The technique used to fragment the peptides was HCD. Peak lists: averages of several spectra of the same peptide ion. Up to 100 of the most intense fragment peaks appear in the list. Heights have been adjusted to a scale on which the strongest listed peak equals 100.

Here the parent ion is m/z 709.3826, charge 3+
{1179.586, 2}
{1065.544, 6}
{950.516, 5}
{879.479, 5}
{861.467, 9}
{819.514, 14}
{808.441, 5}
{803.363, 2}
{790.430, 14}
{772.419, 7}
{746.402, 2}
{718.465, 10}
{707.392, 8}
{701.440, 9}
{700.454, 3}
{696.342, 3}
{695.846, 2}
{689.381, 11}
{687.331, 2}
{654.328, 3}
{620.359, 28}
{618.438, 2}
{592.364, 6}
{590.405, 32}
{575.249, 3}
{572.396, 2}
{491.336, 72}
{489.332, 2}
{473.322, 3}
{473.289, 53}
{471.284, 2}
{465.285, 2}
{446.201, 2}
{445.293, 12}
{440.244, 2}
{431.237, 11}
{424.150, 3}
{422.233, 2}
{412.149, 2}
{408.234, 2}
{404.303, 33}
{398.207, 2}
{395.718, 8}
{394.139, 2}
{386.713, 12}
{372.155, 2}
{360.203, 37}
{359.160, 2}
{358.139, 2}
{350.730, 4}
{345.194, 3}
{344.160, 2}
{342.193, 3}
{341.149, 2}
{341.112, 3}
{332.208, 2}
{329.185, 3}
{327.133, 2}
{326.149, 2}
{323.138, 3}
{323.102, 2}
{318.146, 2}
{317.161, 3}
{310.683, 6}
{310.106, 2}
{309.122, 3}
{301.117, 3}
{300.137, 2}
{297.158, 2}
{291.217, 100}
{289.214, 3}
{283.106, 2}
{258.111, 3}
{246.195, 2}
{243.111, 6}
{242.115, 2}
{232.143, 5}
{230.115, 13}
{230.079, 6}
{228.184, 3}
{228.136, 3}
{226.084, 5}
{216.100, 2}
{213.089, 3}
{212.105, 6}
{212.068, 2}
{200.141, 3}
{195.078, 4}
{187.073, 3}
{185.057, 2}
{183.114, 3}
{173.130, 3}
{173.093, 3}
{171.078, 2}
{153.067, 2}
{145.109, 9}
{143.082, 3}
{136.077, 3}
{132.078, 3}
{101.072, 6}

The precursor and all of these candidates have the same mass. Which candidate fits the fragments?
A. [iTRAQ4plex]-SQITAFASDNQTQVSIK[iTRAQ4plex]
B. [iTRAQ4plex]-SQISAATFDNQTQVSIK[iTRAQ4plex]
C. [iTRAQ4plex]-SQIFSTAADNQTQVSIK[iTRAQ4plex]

C.

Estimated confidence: 99%
Identified fragments: 101.072 (immonium Q) | 143.082 (int. AA) | 145.109 (intact tag) | 173.093 (int. TA) | 187.073 (int. AD) | 200.141 (int. QV-CO) | 212.105 (int. QT-H2O) | 228.136 (int. QV) | 230.079 (int. DN) | 230.115 (int. QT) | 232.143 (b1) | 243.111 (int. NQ) | 258.111 (int. AAD) | 291.217 (y1) | 301.117 (int. ADN) | 326.149 (int. NQT-H2O) | 329.185 (int. TQV) | 332.208 (a2) | 342.193 (b2-H2O) | 344.160 (int. NQT) | 350.730 (y5-H2O++) | 358.139 (int. DNQ) | 359.160 (int. TAAD) | 360.203 (b2) | 372.155 (int. AADN) | 404.303 (y2) | 445.293 (a3) | 465.285 (y7-H2O++) | 473.289 (b3) | 473.322 (y3-H2O) | 491.336 (y3) | 572.396 (y4-H2O) | 590.405 (y4) | 592.364 (a4) | 620.359 (b4) | 689.381 (b5-H2O) | 700.454 (y5-H2O) | 701.440 (y5-NH3) | 707.392 (b5) | 718.465 (y5) | 790.430 (b6-H2O) | 808.441 (b6) | 819.514 (y6) | 861.467 (b7-H2O) | 879.479 (b7) | 950.516 (b8) | 1065.544 (b9) | 1179.586 (b10)